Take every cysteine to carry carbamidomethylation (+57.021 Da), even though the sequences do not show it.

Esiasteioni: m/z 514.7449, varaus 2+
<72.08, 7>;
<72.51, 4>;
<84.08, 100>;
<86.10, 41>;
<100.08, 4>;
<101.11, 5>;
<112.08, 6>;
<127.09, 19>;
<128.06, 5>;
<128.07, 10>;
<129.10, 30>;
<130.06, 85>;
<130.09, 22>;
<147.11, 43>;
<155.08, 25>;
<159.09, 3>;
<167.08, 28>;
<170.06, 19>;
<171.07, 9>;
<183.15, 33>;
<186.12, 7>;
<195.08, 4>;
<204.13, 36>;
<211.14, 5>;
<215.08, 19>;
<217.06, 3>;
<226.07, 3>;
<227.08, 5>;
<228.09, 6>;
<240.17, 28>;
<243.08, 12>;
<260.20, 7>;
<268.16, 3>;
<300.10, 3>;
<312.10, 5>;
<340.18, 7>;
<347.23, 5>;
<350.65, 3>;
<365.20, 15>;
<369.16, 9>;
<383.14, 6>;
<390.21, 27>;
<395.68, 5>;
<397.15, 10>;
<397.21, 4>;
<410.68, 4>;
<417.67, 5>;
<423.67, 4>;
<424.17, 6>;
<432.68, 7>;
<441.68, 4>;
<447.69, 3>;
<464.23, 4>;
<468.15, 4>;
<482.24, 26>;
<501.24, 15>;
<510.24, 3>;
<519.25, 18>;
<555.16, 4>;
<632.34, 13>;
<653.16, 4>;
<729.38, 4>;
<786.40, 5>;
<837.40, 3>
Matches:
1. (-17.03)-QMGPIEWGK - confident
Mods: cyclisation to pyroglutamate on the N-terminus
Formula: C47H69N11O13S
Calculated monoisotopic mass: 1027.4797 Da
Precursor error: -4.3 ppm
Share of listed intensity explained: 55%
Bond coverage: 7 of 8
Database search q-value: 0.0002
Protein match: Cytochrome ubiquinol oxidase subunit I (NITMOv2_3643, A0A0K2GGF2)
Location: 523-531
Taxon: Nitrospira moscoviensis
Annotation: {"147.11": "y1", "204.13": "y2", "390.21": "y3", "519.25": "y4", "632.34": "y5", "729.38": "y6", "365.20": "y6++", "243.08": "b2", "300.10": "b3", "397.15": "b4", "510.24": "b5", "129.10": "y1-H2O", "130.09": "y1-NH3", "186.12": "y2-H2O", "501.24": "y4-H2O", "215.08": "a2", "369.16": "a4", "482.24": "a5", "268.16": "int GPI", "340.18": "int PIE", "397.21": "int GPIE", "84.08": "immonium K-NH3", "86.10": "immonium L/I", "101.11": "immonium K", "159.09": "immonium W"}

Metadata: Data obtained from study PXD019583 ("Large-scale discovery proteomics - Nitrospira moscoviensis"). The sample comes from Nitrospira moscoviensis. The sample: run type: fraction series; strain: M-1; genome: NZ_CP011801.1; material: cells; medium: NOB mineral salts medium with nitrite; setting: membrane bioreactor, steady state; extract: soluble protein fraction, high pH reversed-phase fractionated; fraction: high pH fraction 5. The peptides come from proteins digested with trypsin. The peptides were measured on Q Exactive.